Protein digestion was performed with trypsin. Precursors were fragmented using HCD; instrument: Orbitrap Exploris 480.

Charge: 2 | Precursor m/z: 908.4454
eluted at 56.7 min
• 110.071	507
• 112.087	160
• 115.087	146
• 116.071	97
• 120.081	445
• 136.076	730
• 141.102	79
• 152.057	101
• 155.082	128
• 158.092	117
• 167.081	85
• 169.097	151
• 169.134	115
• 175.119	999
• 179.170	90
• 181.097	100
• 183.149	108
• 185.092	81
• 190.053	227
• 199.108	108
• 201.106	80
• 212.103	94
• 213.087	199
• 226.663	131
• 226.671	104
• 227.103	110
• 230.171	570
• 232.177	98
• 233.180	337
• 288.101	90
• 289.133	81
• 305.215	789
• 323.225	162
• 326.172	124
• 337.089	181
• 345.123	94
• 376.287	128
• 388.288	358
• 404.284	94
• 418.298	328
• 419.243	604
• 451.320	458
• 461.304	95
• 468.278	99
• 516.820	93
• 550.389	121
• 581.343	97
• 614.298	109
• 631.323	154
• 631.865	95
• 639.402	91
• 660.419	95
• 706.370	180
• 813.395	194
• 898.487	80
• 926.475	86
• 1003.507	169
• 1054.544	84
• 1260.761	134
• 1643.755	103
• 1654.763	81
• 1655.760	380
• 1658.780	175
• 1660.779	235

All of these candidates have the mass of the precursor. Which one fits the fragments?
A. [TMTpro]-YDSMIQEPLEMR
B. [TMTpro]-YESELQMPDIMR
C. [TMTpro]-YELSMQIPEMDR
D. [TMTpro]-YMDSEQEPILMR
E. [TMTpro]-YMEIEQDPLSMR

B - [TMTpro]-YESELQMPDIMR. How many b and y ions match? 2 for A, 8 for B, 2 for C, 3 for D and 2 for E.

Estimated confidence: very strong
Explained peaks:
175.119 y1
419.243 y3
631.323 y5
1003.507 y8
468.278 b1
813.395 b4
926.475 b5
1054.544 b6
158.092 y1-NH3
289.133 y2-NH3
614.298 y5-NH3
898.487 a5
326.172 int. PDI
112.087 R-NH3 immonium
136.076 Y immonium
305.215 intact tag